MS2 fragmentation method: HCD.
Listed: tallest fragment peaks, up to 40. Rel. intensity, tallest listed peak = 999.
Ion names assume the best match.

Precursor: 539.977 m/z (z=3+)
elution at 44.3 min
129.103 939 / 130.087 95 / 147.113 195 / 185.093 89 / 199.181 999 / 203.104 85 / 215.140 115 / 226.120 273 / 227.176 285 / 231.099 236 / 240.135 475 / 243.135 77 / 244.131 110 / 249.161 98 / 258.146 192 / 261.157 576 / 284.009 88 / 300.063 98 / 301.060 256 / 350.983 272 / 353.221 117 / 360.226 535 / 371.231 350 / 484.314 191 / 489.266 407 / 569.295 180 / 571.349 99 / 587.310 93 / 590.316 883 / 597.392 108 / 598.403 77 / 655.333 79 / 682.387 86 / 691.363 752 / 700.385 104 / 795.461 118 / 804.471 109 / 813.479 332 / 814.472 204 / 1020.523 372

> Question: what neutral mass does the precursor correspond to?
Subtract 1.00728 from the m/z and multiply the result by 3: 1616.909 Da.

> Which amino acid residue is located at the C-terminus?
Residue: lysine (K).

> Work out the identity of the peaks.
147.11 y1 +K | 261.16 y2 +N | 360.23 y3 +V | 489.27 y4 +E | 590.32 y5 +T | 691.36 y6 +T | 1020.52 y9 +SEL | 598.40 b5 | 814.47 b7 +SE | 129.10 y1-H2O | 130.09 y1-NH3 | 244.13 y2-NH3

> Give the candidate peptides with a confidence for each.
LRSKISELTTEVNK
Confidence in the match: 0.99

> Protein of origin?
Intraflagellar transport protein 74 homolog (IFT74, Q96LB3), residues 101 to 114.

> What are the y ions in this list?
y1, y2, y3, y4, y5, y6 and y9.